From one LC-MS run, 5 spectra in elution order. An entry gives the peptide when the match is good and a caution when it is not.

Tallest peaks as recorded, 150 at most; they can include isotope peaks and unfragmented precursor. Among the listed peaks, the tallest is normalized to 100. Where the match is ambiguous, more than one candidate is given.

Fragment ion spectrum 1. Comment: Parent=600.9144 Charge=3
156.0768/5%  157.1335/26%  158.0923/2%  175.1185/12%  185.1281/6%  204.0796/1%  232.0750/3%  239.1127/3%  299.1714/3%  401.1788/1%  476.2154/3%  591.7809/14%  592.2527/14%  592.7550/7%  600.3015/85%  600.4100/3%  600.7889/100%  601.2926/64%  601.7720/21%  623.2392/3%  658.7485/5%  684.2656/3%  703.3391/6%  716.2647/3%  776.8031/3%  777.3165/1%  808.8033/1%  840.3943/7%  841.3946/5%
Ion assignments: 156.0768 = y1, 157.1335 = a2, 185.1281 = b2, 299.1714 = b3, 623.2392 = y11(2+), 658.7485 = y12(2+), 684.2656 = y13-CH4SO(2+), 716.2647 = y13(2+), 776.8031 = y15-CH4SO(2+), 808.8033 = y15(2+)
Best candidate: ALNADAGGGHDHM[Oxidation]HMNH (about even, 45%); or ALNADAGGGHDHMHM[Oxidation]NH (about even, 45%)
Too few site-determining ions to place the modification firmly.

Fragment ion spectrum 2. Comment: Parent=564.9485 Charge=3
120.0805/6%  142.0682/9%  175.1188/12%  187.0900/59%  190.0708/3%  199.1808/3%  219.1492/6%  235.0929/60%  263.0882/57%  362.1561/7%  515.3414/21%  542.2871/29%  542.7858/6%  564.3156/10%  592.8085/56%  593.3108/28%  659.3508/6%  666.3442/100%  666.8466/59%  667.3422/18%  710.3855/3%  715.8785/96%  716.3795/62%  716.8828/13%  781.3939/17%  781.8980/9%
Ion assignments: 120.0805 = imm F, 175.1188 = y1, 235.0929 = a2, 263.0882 = b2, 362.1561 = b3, 515.3414 = y4, 542.2871 = y10(2+), 542.7858 = y10(2+)+i, 592.8085 = y11(2+), 593.3108 = y11(2+)+i, 666.3442 = y12(2+), 666.8466 = y12(2+)+i, 667.3422 = y12(2+)+2i, 715.8785 = y13(2+), 716.3795 = y13(2+)+i, 716.8828 = y13(2+)+2i, 781.3939 = y14(2+), 781.8980 = y14(2+)+i
Best candidate: MMVFTGNANPDLARR (almost certain, 99%)

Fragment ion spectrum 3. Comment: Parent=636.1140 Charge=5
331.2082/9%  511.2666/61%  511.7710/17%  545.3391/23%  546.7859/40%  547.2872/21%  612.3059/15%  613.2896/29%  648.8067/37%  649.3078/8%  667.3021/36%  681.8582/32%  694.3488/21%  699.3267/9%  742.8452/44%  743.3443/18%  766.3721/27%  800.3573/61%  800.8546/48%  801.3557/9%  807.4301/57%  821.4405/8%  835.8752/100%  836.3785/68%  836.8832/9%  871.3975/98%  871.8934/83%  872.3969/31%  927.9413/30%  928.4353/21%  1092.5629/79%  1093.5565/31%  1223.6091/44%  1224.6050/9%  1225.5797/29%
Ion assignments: 511.2666 = b10(2+), 511.7710 = b10(2+)+i, 546.7859 = b11(2+), 547.2872 = b11(2+)+i, 612.3059 = b12(2+), 613.2896 = y10(2+), 648.8067 = y11(2+), 649.3078 = y11(2+)+i, 667.3021 = y5, 694.3488 = b7, 699.3267 = y12(2+), 742.8452 = y13(2+), 743.3443 = y13(2+)+i, 766.3721 = y6, 800.3573 = y14(2+), 800.8546 = y14(2+)+i, 801.3557 = y14(2+)+2i, 807.4301 = b8, 835.8752 = y15(2+), 836.3785 = y15(2+)+i, 836.8832 = y15(2+)+2i, 871.3975 = y16(2+), 871.8934 = y16(2+)+i, 872.3969 = y16(2+)+2i, 927.9413 = y17(2+), 928.4353 = y17(2+)+i, 1092.5629 = b11, 1093.5565 = b11+i, 1223.6091 = b12, 1224.6050 = b12+i, 1225.5797 = y10
Best candidate: LASHGLDLVDAMVIAADSTASDEKVAEYER (almost certain, 99%)

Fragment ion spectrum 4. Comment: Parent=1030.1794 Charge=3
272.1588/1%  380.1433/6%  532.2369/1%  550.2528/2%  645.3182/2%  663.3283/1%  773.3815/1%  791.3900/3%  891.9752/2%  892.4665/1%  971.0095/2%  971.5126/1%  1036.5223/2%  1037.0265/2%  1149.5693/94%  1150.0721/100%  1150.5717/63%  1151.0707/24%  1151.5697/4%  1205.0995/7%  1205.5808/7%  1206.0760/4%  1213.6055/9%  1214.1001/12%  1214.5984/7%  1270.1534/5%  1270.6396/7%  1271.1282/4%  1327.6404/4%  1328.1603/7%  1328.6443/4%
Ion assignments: 272.1588 = b3, 380.1433 = int. TYD, 532.2369 = b5-H2O, 550.2528 = b5, 645.3182 = b6-H2O, 663.3283 = b6, 773.3815 = b7-H2O, 791.3900 = b7, 891.9752 = y15(2+), 971.0095 = y17(2+), 971.5126 = y17(2+)+i, 1036.5223 = y18(2+), 1037.0265 = y18(2+)+i, 1149.5693 = y20(2+), 1150.0721 = y20(2+)+i, 1150.5717 = y20(2+)+2i, 1151.0707 = y20(2+)+3i, 1205.0995 = y21-NH3(2+), 1213.6055 = y21(2+), 1214.1001 = y21(2+)+i, 1214.5984 = y21(2+)+2i, 1270.1534 = y22(2+), 1327.6404 = y23(2+)
Best candidate: VATYDLQPEMSAPEVTDRIVEAIEQQR (highly likely, 90%)

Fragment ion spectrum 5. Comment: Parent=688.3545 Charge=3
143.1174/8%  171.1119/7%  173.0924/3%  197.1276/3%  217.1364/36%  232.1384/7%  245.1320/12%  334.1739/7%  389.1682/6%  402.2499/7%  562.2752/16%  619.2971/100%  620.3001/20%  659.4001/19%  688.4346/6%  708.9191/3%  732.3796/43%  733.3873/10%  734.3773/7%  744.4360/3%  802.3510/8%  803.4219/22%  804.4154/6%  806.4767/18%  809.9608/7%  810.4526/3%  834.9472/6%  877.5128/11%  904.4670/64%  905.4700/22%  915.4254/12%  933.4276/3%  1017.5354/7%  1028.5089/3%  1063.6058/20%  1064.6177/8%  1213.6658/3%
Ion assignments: 143.1174 = int. LG-CO, 171.1119 = int. LG, 173.0924 = int. TA, 217.1364 = a2, 232.1384 = y2, 245.1320 = b2, 402.2499 = y4, 562.2752 = y5, 619.2971 = y6, 620.3001 = y6+i, 732.3796 = y7, 733.3873 = y7+i, 803.4219 = y8, 904.4670 = y9, 905.4700 = y9+i, 915.4254 = b9-H2O, 933.4276 = b9, 1017.5354 = y10, 1028.5089 = b10-H2O, 1213.6658 = y12-H2O
Best candidate: MISSQEVGTLITALGC[Carbamidomethyl]GIGR (highly likely, 90%)

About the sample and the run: The specimen is from Pseudomonas putida KT2440. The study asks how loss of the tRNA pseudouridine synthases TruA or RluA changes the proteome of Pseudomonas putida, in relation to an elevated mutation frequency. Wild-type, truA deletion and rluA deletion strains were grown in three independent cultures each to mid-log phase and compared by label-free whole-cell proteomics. The sample: strain: PaW85 (KT2440 isogenic); material: whole cells; genotype: wild type; medium: M9 glucose + casamino acids; time: mid-log phase. Proteolysis was carried out with trypsin. MS instrument: LTQ Orbitrap XL.